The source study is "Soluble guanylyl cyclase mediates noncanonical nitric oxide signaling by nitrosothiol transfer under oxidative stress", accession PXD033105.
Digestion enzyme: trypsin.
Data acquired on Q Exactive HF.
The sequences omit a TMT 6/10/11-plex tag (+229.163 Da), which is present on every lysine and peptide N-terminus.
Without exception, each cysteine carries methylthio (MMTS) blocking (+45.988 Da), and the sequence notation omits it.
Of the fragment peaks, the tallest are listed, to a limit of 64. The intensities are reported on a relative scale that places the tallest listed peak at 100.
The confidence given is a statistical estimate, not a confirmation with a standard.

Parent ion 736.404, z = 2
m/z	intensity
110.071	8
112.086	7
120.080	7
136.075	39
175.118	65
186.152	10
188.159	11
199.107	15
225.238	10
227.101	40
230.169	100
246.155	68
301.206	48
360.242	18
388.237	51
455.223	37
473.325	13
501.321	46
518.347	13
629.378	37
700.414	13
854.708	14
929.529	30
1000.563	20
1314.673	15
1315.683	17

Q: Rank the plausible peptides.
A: ASLQASAAAPEAR
Confidence: 99%

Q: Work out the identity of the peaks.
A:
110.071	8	unassigned
112.086	7	immonium R-NH3
120.080	7	unassigned
136.075	39	unassigned
175.118	65	y1
186.152	10	unassigned
188.159	11	unassigned
199.107	15	internal PE-CO
225.238	10	unassigned
227.101	40	internal PE
230.169	100	cleaved tag
246.155	68	y2
301.206	48	b1
360.242	18	a2
388.237	51	b2
455.223	37	y4-NH3
473.325	13	a3
501.321	46	b3
518.347	13	unassigned
629.378	37	b4
700.414	13	b5
854.708	14	unassigned
929.529	30	unassigned
1000.563	20	b9
1314.673	15	unassigned
1315.683	17	unassigned